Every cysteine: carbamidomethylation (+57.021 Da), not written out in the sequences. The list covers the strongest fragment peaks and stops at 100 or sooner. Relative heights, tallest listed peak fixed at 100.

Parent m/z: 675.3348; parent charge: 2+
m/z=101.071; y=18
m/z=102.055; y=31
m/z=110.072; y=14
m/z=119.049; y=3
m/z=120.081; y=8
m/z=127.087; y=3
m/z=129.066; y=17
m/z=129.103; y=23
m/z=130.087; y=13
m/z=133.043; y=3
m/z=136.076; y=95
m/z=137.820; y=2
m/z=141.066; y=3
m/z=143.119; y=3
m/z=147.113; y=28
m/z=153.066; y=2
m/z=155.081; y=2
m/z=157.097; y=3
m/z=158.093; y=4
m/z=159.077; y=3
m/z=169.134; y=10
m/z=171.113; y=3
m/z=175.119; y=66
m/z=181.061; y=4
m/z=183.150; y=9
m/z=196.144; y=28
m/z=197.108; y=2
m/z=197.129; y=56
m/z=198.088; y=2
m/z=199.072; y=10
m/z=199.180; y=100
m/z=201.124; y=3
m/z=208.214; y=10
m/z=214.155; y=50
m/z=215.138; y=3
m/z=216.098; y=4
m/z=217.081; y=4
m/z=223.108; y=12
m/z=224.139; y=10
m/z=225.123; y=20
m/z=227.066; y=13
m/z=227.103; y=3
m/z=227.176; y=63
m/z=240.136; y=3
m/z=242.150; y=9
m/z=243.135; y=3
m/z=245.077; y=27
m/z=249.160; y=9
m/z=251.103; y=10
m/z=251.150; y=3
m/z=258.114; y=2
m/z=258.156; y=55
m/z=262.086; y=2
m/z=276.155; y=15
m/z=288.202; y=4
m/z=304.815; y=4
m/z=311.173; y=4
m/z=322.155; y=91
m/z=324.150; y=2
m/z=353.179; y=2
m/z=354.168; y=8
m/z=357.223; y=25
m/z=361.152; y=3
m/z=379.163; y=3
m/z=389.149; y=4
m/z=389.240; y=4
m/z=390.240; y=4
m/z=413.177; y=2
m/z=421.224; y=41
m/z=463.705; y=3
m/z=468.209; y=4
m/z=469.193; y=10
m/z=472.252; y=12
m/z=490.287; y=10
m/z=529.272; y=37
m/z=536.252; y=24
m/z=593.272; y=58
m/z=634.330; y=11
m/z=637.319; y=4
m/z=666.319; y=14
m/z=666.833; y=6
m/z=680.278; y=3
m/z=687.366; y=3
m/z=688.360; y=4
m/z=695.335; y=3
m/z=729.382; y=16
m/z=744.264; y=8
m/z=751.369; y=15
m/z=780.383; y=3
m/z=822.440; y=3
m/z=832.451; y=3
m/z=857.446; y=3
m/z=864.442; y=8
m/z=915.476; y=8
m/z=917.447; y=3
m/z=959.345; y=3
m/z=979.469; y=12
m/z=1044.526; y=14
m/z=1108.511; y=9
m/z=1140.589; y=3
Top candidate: QIEDLNM[Oxidation]TLEK [0.99]
PTMs: oxidation on M7
Monoisotopic mass: 1348.6544 Da
Intensity explained: 25%
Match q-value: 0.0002
Source protein: Cytospin-A (SPECC1L, Q69YQ0)
Species: Homo sapiens
Stretches of unproven order: Q1-I2
Peak labels: a1+ (101.071), imm E (102.055), y1-H2O+ (129.103), y1-NH3+ (130.087), y1+ (147.113), a2+ (214.155), b2-H2O+ (224.139), b2-NH3+ (225.123), b2+ (242.150), y2+ (276.155), b3-H2O+ (353.179), b3-NH3+ (354.168), y3+ (389.240), b4-H2O+ (468.209), b4-NH3+ (469.193), y4+ (490.287), y5+ (637.319), parent-H2O++ (666.319), parent-NH3++ (666.833), y6-CH4SO+ (687.366), b6-H2O+ (695.335), y6+ (751.369), y7+ (864.442), y8-CH4SO+ (915.476), y8+ (979.469), y9-CH4SO+ (1044.526), y9+ (1108.511)

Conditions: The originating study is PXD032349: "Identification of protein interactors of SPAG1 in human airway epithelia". The biological source of the sample is Homo sapiens. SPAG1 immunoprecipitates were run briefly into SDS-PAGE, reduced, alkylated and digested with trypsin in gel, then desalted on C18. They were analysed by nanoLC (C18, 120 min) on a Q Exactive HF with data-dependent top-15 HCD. Protein digestion was performed with trypsin. Spectra were acquired by HCD fragmentation; the instrument was Q Exactive HF.